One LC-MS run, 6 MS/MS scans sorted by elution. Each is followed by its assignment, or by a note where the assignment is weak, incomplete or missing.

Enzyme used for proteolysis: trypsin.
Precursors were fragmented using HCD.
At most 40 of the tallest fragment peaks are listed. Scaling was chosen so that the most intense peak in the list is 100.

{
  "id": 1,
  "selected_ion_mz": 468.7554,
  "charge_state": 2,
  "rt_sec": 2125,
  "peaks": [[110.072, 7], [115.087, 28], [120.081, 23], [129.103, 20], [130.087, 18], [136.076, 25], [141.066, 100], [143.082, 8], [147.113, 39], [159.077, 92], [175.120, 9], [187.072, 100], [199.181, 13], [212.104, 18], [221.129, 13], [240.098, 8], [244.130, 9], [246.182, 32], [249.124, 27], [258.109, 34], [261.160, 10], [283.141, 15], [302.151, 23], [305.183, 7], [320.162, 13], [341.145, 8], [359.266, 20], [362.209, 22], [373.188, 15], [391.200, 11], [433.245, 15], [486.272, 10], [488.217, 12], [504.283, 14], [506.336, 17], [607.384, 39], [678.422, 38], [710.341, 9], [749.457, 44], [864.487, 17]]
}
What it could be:
#1 ILEEFTGK, probability 0.40
Labelled peaks: 147.113 -> y1; 120.081 -> imm(F); 129.103 -> y1-H2O; 130.087 -> y1-NH3; 199.181 -> a2; 710.341 -> y6; 305.183 -> y3
Probable second peptide in the scan: ADAATFLVK, charge 2, m/z 468.26; its peaks: 187.072 -> b2; 246.182 -> y2; 258.109 -> b3; 359.266 -> y3; 506.336 -> y4; 607.384 -> y5; 678.422 -> y6; 749.457 -> y7; 864.487 -> y8

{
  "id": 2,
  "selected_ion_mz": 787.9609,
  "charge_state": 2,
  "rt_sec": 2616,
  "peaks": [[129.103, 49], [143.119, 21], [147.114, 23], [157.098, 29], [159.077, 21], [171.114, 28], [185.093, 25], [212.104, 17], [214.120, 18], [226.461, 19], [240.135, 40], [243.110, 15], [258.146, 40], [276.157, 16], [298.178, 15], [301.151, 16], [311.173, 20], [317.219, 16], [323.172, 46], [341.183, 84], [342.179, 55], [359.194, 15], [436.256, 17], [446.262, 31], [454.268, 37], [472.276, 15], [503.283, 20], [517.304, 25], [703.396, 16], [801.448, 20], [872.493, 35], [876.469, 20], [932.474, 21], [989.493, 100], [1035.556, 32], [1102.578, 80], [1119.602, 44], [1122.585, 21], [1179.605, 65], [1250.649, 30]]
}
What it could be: unknown
Seems to contain ions of: GVTTIIGGGDSVAAVEK, charge 2, m/z 787.43; its peaks: 147.114 -> y1; 157.098 -> b2; 258.146 -> b3; 276.157 -> y2; 359.194 -> b4; 446.262 -> y4; 472.276 -> b5; 703.396 -> y7; 932.474 -> y10; 989.493 -> y11; 1102.578 -> y12

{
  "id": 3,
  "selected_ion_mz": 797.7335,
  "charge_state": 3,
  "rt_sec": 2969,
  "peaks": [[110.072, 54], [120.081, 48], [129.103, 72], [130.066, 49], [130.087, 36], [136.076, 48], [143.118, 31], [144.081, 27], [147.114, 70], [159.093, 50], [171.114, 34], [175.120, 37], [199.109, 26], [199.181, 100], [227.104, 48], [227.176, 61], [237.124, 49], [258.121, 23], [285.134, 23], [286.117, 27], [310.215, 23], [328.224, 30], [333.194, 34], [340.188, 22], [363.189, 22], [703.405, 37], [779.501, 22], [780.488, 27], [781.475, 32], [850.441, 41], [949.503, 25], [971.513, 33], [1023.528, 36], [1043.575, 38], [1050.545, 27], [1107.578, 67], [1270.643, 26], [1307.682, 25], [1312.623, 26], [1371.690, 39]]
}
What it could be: none found

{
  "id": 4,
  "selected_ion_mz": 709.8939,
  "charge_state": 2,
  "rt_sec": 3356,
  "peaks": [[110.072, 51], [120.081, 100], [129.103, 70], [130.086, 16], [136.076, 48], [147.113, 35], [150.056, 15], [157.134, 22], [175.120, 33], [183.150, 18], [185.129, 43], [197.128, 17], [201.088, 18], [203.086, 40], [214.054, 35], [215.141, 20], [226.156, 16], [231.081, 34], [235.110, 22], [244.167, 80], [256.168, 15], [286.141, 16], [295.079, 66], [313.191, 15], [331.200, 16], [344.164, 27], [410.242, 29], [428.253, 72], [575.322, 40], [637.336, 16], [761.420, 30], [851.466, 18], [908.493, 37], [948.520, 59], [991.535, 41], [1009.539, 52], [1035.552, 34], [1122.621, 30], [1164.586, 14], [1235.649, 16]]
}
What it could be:
#1 KAEVFDWIVGVR, probability 0.40
Labelled peaks: 120.081 -> imm(F); 428.253 -> b4; 991.535 -> y8; 575.322 -> b5; 175.120 -> y1; 410.242 -> b4-H2O; 637.336 -> y11-NH3^2+; 256.168 -> VGV internal

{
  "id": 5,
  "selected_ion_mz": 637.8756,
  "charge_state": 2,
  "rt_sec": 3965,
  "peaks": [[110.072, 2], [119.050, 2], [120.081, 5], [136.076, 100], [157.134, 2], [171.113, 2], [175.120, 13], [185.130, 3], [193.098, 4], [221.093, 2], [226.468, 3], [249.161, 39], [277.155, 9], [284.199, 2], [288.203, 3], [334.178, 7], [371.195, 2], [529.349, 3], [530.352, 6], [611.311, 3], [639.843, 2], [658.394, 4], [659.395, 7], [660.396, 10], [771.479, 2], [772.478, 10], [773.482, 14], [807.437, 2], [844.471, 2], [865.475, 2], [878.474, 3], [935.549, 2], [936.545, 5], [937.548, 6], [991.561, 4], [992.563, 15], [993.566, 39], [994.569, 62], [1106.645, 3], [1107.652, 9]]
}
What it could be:
#1 LAVLAGDFLLSR, probability 0.45
Labelled peaks: 175.120 -> y1; 120.081 -> imm(F); 991.561 -> y9; 878.474 -> y8; 185.130 -> b2; 807.437 -> y7; 284.199 -> b3; 157.134 -> a2

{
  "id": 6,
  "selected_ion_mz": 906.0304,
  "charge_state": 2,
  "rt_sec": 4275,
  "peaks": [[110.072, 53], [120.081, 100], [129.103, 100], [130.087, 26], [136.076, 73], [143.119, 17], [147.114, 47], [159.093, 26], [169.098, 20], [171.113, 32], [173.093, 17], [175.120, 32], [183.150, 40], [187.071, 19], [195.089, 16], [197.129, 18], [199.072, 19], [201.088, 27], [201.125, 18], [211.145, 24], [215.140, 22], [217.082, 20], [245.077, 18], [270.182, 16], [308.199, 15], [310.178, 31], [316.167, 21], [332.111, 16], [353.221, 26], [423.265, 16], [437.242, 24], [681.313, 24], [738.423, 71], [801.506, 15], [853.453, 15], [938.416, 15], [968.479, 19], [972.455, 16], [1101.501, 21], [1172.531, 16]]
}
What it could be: no confident match